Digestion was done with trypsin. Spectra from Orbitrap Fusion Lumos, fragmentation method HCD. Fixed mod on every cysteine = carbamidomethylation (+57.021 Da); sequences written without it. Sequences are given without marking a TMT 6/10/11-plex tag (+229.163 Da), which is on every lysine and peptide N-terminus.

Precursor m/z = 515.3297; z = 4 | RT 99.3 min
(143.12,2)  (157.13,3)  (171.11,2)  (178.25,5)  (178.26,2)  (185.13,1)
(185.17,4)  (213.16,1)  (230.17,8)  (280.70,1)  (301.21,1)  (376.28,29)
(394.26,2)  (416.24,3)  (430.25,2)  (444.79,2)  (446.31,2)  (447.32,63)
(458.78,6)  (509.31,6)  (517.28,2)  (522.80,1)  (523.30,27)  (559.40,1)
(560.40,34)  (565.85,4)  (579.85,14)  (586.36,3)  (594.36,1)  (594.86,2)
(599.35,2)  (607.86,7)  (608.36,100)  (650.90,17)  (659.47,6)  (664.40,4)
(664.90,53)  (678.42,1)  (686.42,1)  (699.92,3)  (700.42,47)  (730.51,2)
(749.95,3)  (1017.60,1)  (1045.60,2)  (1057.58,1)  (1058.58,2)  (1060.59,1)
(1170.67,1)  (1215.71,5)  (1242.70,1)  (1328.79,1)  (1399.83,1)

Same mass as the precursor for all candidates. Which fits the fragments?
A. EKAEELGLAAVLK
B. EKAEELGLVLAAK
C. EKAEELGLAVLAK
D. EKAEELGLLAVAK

Answer: C (EKAEELGLAVLAK). For the b and y ions, the match counts are 14 for A, 12 for B, 18 for C and 12 for D.

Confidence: secure, 98%
Assignments: y1 at 376.28, y2 at 447.32, y3 at 560.40, y3(2+) at 280.70, y4 at 659.47, y5 at 730.51, b3(2+) at 394.26, b4(2+) at 458.78, b5 at 1045.60, b5(2+) at 523.30, b6(2+) at 579.85, b7 at 1215.71, b7(2+) at 608.36, b8 at 1328.79, b8(2+) at 664.90, b9 at 1399.83, b9(2+) at 700.42, b10(2+) at 749.95, b7-H2O(2+) at 599.35, a5 at 1017.60, int. LG-CO at 143.12, int. LA-CO at 157.13, int. LG at 171.11, int. LA at 185.13, int. VL-CO at 185.17, int. VL at 213.16, whole tag at 230.17